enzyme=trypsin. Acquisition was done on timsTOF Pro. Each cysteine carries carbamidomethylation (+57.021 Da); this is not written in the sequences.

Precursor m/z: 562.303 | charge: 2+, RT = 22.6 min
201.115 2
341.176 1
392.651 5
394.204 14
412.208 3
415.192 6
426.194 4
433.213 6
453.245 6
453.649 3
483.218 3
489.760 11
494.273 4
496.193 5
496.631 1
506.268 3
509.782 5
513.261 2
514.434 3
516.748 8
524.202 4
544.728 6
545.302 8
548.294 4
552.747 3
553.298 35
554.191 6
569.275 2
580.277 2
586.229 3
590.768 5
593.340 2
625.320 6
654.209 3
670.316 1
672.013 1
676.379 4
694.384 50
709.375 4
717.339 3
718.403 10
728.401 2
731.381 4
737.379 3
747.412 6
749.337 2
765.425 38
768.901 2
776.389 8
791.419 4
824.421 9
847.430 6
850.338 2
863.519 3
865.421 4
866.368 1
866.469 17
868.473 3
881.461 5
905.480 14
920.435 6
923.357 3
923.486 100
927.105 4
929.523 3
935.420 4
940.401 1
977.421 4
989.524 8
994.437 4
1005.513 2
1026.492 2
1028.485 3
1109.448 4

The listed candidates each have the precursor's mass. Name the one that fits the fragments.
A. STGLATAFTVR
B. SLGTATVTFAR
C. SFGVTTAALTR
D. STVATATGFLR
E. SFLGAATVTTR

B; SLGTATVTFAR. A count of matched b and y ions gives 3 for A, 7 for B, 0 for C, 2 for D and 1 for E.

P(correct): 0.99
Fragment assignments: 494.273 -> y_4, 593.340 -> y_5, 694.384 -> y_6, 765.425 -> y_7, 866.469 -> y_8, 923.486 -> y_9, 731.381 -> b_8, 676.379 -> y_6-H2O, 747.412 -> y_7-H2O, 905.480 -> y_9-H2O, 453.245 -> y_9-H2O++, 509.782 -> y_10-H2O++, 341.176 -> b_4-H2O, 513.261 -> b_6-H2O, 553.298 -> precursor-H2O++